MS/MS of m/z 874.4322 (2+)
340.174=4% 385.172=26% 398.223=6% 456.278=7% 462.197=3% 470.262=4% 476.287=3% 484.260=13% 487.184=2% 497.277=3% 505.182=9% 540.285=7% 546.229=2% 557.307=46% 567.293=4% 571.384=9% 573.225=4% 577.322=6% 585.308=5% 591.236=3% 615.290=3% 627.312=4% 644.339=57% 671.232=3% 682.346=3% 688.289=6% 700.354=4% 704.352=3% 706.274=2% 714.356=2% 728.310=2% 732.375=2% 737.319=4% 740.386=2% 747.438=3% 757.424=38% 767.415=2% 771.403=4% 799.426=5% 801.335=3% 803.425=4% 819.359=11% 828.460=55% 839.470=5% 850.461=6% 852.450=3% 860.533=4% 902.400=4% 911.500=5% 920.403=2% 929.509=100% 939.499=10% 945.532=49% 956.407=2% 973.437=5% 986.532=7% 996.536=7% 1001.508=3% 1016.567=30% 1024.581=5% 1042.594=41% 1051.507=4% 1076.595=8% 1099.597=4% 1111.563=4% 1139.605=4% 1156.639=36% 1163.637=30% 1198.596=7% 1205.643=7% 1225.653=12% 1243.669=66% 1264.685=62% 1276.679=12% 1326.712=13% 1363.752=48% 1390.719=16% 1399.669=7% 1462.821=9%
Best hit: DLEM[Oxidation]SNLTALSPLDGR
Assignment confidence: near certain
Mods: oxidation on M4
Precursor mass error: +2.3 ppm
Backbone bonds with an ion: 8 of 15
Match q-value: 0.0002
Peaks accounted for: 487.184 [b4-H2O], 540.285 [y5-NH3], 557.307 [y5], 627.312 [y6-NH3], 644.339 [y6], 706.274 [b6], 757.424 [y7], 819.359 [b7], 828.460 [y8], 902.400 [b8-H2O], 911.500 [y9-H2O], 920.403 [b8], 929.509 [y9], 973.437 [b9-H2O], 1024.581 [y10-H2O], 1042.594 [y10], 1139.605 [y11-NH3], 1156.639 [y11], 1225.653 [y12-H2O], 1243.669 [y12], 1326.712 [y13-CH4SO]

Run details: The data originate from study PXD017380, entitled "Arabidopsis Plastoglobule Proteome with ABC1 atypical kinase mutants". Sample from Arabidopsis thaliana. The sample: strain: Col-0; time: 2.5 weeks growth; medium: soil, 16 hour photoperiod. The protein sample was treated with trypsin for digestion. The instrument was Q Exactive.